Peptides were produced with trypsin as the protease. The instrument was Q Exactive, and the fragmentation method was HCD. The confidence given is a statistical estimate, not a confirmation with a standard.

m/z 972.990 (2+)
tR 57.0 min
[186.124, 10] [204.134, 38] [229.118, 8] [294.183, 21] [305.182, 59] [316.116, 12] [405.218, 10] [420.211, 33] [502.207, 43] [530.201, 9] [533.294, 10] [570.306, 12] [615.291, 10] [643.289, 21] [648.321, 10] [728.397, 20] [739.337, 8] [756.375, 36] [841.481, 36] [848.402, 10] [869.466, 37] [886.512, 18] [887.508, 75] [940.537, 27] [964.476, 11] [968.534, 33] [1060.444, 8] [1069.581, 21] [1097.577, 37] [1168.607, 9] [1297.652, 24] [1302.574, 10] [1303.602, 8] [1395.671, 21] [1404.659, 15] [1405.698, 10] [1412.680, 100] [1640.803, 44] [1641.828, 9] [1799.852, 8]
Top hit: RENGLWIVEAEDIDTGK (0.99)
Elemental formula: C84H133N23O30; Monoisotopic mass: 1943.9589 Da; Matched intensity: 65%; Backbone bonds with an ion: 11 of 16; Precursor neutral mass: 1943.965 Da; Order not fixed by the main ion series: R1-L5, G16-K17
Explained peaks: 204.134 is y2, 305.182 is y3, 420.211 is y4, 533.294 is y5, 648.321 is y6, 848.402 is y8, 570.306 is b5, 756.375 is b6, 869.466 is b7, 968.534 is b8, 1097.577 is b9, 1168.607 is b10, 1297.652 is b11, 1412.680 is b12, 1640.803 is b14, 186.124 is y2-H2O, 1641.828 is y15-H2O, 1395.671 is b12-NH3, 940.537 is a8, 1069.581 is a9, 964.476 is prec-NH3++, 229.118 is internal-VE, 316.116 is internal-AED
Apparently also in the isolation window: YDNHLLEDYTEEEFK/2 at m/z 972.93, with 294.183 is y2, 530.201 is b4, 643.289 is b5, 1060.444 is y8, 1302.574 is y10